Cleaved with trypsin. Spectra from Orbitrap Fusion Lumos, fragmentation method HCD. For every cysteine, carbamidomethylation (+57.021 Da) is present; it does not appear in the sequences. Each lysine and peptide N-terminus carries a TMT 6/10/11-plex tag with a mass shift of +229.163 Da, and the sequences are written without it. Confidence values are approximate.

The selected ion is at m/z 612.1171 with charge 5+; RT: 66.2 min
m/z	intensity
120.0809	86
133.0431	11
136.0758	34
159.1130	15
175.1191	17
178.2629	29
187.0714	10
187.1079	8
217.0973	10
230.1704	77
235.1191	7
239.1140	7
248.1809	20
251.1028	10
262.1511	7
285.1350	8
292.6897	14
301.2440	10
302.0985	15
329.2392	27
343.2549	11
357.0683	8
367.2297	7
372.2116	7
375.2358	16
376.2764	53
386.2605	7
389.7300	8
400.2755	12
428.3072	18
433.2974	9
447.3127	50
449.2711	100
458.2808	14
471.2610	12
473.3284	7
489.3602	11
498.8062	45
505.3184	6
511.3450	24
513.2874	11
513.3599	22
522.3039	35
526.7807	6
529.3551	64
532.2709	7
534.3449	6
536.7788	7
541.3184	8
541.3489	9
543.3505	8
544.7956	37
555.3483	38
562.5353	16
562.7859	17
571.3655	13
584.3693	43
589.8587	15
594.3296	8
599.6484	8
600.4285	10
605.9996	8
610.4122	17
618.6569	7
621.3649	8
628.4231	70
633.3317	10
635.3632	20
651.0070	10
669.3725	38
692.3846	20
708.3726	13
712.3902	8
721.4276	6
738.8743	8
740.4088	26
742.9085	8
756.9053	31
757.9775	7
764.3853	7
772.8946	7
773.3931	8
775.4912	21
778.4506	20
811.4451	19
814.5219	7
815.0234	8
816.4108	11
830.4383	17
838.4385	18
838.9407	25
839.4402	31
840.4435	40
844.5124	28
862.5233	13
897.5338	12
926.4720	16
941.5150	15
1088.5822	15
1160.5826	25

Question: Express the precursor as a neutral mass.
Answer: Evaluating 5 × (m/z − 1.00728) gives 3055.549 Da.

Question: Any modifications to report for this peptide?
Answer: No, there is none to report.

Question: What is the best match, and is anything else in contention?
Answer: VVTVFSVADDYSENNVFYGHHAK (confidence 99%)

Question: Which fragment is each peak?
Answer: {"Imm-F": 120.0809, "Imm-Y": 136.0758, "cleaved tag": 230.1704, "y(3)²⁺": 292.6897, "a(1)": 301.2440, "int ADD": 302.0985, "b(1)": 329.2392, "y(1)": 376.2764, "y(5)²⁺": 389.7300, "b(2)": 428.3072, "y(2)": 447.3127, "y(6)²⁺": 471.2610, "b(3)-H2O": 511.3450, "b(3)": 529.3551, "y(7)²⁺": 544.7956, "y(3)": 584.3693, "y(8)²⁺": 594.3296, "a(4)": 600.4285, "b(4)-H2O": 610.4122, "b(4)": 628.4231, "y(10)²⁺": 708.3726, "y(4)": 721.4276, "y(11)-NH3²⁺": 764.3853, "y(11)²⁺": 772.8946, "y(11)²⁺+i": 773.3931, "b(5)": 775.4912, "y(5)": 778.4506, "y(12)²⁺": 816.4108, "b(6)-H2O": 844.5124, "b(6)": 862.5233, "y(6)": 941.5150, "y(7)": 1088.5822}

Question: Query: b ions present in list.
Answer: b1, b2, b3, b4, b5 and b6.

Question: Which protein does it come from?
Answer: WD repeat-containing protein 1-like (LOC113832249, A0A9J7K4F2), residues 86 to 108; it is shared, with other genes numbering 3.